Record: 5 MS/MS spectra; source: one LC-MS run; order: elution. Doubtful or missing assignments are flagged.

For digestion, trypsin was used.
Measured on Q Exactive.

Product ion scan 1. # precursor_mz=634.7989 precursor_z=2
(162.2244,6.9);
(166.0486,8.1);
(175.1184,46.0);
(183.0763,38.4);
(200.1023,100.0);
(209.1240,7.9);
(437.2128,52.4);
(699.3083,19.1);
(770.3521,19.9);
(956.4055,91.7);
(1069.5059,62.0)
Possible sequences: unidentified

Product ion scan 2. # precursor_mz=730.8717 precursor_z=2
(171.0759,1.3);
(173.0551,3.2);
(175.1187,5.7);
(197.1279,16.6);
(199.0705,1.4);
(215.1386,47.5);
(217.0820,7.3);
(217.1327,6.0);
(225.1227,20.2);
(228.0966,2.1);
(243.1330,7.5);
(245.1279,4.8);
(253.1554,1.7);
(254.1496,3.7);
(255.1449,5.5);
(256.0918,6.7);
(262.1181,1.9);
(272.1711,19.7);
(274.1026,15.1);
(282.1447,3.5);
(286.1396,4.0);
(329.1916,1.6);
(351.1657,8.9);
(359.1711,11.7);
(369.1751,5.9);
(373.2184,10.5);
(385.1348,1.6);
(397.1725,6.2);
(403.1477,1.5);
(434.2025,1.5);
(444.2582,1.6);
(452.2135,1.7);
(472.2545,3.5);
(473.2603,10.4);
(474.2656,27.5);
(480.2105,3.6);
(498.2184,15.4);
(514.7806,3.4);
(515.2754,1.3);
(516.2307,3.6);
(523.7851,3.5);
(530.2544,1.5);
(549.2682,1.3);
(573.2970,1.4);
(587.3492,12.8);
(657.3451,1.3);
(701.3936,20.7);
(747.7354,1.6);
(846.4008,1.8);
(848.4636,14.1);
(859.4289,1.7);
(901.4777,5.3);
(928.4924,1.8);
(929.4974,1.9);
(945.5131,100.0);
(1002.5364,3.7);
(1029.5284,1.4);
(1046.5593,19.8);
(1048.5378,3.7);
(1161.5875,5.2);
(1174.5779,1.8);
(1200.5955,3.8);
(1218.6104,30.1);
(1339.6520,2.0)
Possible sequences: no reliable match

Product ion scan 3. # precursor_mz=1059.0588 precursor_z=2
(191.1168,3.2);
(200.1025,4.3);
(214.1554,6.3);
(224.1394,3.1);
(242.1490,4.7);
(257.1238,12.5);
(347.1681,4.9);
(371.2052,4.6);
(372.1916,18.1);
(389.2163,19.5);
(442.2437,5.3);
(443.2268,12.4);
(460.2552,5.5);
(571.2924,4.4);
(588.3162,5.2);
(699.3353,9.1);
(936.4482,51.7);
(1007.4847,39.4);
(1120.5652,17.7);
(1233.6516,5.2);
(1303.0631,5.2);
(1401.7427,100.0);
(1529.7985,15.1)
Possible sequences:
1. QLFAQQPALIAPGGNAYTSR(me), 0.35
Ion assignments:
(191.1168,3.2) ?;
(200.1025,4.3) internal AQ;
(214.1554,6.3) a2;
(224.1394,3.1) b2-H2O;
(242.1490,4.7) b2;
(257.1238,12.5) internal QQ;
(347.1681,4.9) internal FAQ;
(371.2052,4.6) b3-H2O;
(372.1916,18.1) b3-NH3;
(389.2163,19.5) b3;
(442.2437,5.3) b4-H2O;
(443.2268,12.4) b4-NH3;
(460.2552,5.5) b4;
(571.2924,4.4) ?;
(588.3162,5.2) b5;
(699.3353,9.1) b6-NH3;
(936.4482,51.7) y9;
(1007.4847,39.4) y10;
(1120.5652,17.7) y11;
(1233.6516,5.2) y12;
(1303.0631,5.2) ?;
(1401.7427,100.0) y14;
(1529.7985,15.1) y15

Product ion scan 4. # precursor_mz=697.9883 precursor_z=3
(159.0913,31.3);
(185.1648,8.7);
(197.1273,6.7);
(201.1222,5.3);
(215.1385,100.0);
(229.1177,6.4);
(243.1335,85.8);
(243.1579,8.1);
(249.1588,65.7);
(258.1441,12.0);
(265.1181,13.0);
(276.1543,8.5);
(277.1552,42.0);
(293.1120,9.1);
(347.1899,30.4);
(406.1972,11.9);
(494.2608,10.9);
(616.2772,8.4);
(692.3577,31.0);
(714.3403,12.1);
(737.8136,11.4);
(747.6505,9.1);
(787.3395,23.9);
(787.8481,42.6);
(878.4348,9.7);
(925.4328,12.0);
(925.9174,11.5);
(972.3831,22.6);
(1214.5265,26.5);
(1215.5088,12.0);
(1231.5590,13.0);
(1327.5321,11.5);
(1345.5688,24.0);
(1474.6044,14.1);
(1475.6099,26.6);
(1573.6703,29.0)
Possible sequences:
1. IEYIVEDGASDWPTFAEK + a sodium ion in place of a proton (+21.982 Da) (site open), 0.90
Ion assignments:
(159.0913,31.3) imm. W;
(185.1648,8.7) ?;
(197.1273,6.7) ?;
(201.1222,5.3) internal VE-CO;
(215.1385,100.0) a2;
(229.1177,6.4) internal VE;
(243.1335,85.8) b2;
(243.1579,8.1) ?;
(249.1588,65.7) internal YI-CO;
(258.1441,12.0) y2-H2O;
(265.1181,13.0) internal EY-CO;
(276.1543,8.5) y2;
(277.1552,42.0) internal YI;
(293.1120,9.1) internal EY;
(347.1899,30.4) y3;
(406.1972,11.9) b3;
(494.2608,10.9) y4;
(616.2772,8.4) ?;
(692.3577,31.0) y6;
(714.3403,12.1) ?;
(737.8136,11.4) y13++;
(747.6505,9.1) ?;
(787.3395,23.9) y14++;
(787.8481,42.6) y14++ 13C;
(878.4348,9.7) y7;
(925.4328,12.0) ?;
(925.9174,11.5) ?;
(972.3831,22.6) ?;
(1214.5265,26.5) b11;
(1215.5088,12.0) ?;
(1231.5590,13.0) ?;
(1327.5321,11.5) y12-H2O;
(1345.5688,24.0) y12;
(1474.6044,14.1) y13;
(1475.6099,26.6) ?;
(1573.6703,29.0) y14

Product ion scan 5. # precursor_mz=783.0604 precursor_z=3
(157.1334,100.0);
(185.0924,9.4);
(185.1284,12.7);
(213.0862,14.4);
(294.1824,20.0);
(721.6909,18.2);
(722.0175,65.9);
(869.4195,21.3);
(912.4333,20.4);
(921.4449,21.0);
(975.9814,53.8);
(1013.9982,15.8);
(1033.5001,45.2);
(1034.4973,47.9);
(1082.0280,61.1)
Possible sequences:
1. AIPDPQSSGSMLLFRADRHAR with a sodium ion in place of a proton (+21.982 Da); the site is not settled, 0.40
Ion assignments:
(157.1334,100.0) a2;
(185.0924,9.4) internal PD-CO;
(185.1284,12.7) b2;
(213.0862,14.4) internal PD;
(294.1824,20.0) ?;
(721.6909,18.2) y19+++;
(722.0175,65.9) ?;
(869.4195,21.3) ?;
(912.4333,20.4) ?;
(921.4449,21.0) ?;
(975.9814,53.8) y17++;
(1013.9982,15.8) ?;
(1033.5001,45.2) y18++;
(1034.4973,47.9) ?;
(1082.0280,61.1) y19++